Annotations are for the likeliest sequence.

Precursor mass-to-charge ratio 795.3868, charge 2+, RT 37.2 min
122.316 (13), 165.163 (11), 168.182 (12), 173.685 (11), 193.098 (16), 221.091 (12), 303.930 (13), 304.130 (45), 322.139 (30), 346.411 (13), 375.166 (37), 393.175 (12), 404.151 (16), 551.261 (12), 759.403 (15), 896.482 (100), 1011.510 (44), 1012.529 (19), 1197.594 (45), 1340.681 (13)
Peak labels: 896.482 y8 | 1011.510 y9 +D | 1197.594 y10 +W | 221.091 b2 +GY | 322.139 b3 +T | 393.175 b4 +A | 304.130 b3-H2O | 375.166 b4-H2O | 193.098 a2
Suggested sequence: GYTAWDPTSFAFVK (confidence 90%)
Molecular formula: C77H104N16O21
Theoretical neutral mass: 1588.7562 Da
Mass error: +1.8 ppm
Matched intensity: 70%
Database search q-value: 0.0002
Source protein: Glutamine synthetase type III (CPZ25_011230, A0A4P9C8H7)
Taxon: Eubacterium maltosivorans

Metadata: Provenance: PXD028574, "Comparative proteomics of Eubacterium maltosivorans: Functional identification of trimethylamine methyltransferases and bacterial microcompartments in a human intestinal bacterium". The sample was sourced from Eubacterium maltosivorans. Digestion protease: trypsin. Fragmentation was carried out by HCD, with Orbitrap Exploris 480 as the instrument.